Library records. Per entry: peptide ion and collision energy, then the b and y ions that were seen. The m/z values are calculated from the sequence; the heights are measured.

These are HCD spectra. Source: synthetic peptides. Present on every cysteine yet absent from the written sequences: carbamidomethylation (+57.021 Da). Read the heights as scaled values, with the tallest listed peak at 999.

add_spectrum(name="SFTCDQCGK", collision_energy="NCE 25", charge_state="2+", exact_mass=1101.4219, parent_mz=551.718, mzs=np.array([899.302, 868.329, 767.281, 611.213, 607.250, 508.202, 492.223, 434.668, 384.144, 364.165, 336.155, 235.108, 204.134, 147.113]), intensities=np.array([10, 999, 400, 20, 200, 90, 90, 619, 40, 70, 120, 410, 70, 20]), assignment=["b7", "y7", "y6", "b5", "y5", "y8^2", "y4", "y7^2", "y6^2", "y3", "b3", "b2", "y2", "y1"])

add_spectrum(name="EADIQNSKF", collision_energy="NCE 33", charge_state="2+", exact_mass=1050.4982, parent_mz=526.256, mzs=np.array([922.463, 851.426, 736.399, 623.315, 495.256, 429.198, 381.213, 368.703, 316.114, 312.161, 294.181, 201.087, 166.086]), intensities=np.array([141, 692, 397, 999, 948, 38, 371, 77, 384, 154, 500, 166, 743]), assignment=["y8", "y7", "y6", "y5", "y4", "b4", "y3", "y6^2", "b3", "y5^2", "y2", "b2", "y1"])

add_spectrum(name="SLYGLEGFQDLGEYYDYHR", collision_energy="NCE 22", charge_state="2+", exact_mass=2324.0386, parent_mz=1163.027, mzs=np.array([1662.718, 1102.459, 1062.969, 981.437]), intensities=np.array([500, 500, 999, 500]), assignment=["y13", "y8", "y17^2", "y16^2"])